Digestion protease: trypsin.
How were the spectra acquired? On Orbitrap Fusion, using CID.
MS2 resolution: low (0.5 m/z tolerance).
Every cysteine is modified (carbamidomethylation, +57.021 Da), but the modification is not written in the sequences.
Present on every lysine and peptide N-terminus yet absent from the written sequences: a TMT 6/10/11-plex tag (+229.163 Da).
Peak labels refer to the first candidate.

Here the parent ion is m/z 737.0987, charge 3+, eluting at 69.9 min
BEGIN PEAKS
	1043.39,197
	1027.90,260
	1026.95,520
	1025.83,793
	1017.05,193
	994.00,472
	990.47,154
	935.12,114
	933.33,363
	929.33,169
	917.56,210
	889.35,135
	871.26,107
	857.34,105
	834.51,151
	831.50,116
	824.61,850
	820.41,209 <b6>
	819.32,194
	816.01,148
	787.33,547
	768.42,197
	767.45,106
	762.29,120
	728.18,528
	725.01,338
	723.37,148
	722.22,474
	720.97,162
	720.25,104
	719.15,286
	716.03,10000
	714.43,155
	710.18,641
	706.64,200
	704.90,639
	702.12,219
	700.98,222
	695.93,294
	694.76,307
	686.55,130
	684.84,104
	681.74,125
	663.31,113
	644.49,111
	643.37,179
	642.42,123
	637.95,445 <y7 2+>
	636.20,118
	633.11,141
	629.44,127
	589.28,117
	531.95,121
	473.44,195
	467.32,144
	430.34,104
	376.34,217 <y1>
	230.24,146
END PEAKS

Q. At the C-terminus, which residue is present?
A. Lysine, symbol K.

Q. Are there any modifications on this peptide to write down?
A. Yes; oxidation on M4.

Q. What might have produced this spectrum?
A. SATM[Oxidation]PSDVLEVTKK
Confidence: 0.98

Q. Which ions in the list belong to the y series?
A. y1 and y7.

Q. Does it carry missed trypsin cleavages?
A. 1, namely after K13.

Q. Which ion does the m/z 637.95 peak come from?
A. The peak at m/z 637.95 comes from y7 2+, that is, the last 7 residues (VLEVTKK), charge 2+.